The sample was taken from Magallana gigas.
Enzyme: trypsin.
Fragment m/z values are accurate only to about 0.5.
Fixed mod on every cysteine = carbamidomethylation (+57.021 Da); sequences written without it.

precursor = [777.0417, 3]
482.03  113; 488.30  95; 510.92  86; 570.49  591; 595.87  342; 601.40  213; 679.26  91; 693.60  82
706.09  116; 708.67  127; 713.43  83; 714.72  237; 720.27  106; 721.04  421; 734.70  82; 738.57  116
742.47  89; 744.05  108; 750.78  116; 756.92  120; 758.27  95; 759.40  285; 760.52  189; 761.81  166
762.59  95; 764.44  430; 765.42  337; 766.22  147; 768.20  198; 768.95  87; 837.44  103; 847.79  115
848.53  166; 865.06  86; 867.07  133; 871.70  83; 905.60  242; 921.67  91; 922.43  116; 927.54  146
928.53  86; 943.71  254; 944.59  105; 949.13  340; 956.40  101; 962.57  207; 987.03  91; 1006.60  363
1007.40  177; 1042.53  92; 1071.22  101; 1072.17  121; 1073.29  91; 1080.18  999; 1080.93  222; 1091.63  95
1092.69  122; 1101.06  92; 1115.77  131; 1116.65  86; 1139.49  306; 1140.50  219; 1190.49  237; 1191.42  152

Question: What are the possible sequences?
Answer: VAFDSDGDRLNPDYYIQNVK (99%)

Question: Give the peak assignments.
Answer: 488.30: y4 | 570.49: y9++ | 595.87: b11++ | 601.40: y5 | 761.81: y12++ | 764.44: y6 | 865.06: b15++ | 905.60: y15++ | 921.67: b16++ | 927.54: y7 | 928.53: y7 isotope | 949.13: y16++ | 1006.60: y17++ | 1042.53: y8 or b18++ | 1080.18: y18++ | 1115.77: y19++ | 1139.49: y9 | 1140.50: y9 isotope | 1190.49: b11 | 1191.42: b11 isotope